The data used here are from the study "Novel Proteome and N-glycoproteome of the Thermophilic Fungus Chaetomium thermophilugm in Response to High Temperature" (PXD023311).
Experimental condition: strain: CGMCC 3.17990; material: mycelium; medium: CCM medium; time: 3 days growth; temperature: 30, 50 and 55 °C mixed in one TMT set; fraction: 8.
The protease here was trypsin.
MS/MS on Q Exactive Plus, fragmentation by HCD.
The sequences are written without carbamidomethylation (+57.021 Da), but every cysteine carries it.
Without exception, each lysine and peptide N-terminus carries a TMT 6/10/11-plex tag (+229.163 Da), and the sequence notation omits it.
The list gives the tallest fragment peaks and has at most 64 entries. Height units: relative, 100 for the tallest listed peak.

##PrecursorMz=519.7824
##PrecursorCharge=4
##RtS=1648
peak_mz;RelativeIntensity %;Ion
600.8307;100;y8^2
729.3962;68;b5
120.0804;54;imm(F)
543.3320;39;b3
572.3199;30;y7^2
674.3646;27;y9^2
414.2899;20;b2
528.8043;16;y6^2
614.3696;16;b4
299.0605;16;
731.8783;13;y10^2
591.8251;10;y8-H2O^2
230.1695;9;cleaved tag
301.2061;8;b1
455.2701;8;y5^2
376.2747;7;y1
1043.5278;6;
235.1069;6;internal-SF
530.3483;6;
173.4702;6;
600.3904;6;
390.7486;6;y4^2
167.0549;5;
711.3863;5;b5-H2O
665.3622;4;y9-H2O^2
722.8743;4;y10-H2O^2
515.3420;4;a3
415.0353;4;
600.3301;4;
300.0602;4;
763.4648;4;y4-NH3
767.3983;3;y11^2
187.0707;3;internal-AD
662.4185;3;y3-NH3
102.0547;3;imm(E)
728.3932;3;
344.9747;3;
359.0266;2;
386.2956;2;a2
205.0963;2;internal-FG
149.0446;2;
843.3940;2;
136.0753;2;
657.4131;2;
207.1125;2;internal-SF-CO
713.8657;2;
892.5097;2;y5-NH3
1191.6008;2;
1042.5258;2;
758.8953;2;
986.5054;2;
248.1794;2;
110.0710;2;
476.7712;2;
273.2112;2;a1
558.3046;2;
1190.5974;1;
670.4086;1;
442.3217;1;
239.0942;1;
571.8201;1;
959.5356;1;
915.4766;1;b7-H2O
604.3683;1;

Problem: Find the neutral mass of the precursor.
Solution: Mass (neutral) 2075.100 Da, computed as (m/z − 1.00728) × 4.

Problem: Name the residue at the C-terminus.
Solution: Lysine, symbol K.

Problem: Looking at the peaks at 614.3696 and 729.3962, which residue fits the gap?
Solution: Peak-to-peak difference 115.0266; matches aspartate (D), residue mass 115.0269.

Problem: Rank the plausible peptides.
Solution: AIEADFGSFETFRK - high

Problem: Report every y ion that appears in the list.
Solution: y1, y4, y5, y6, y7, y8, y9, y10 and y11.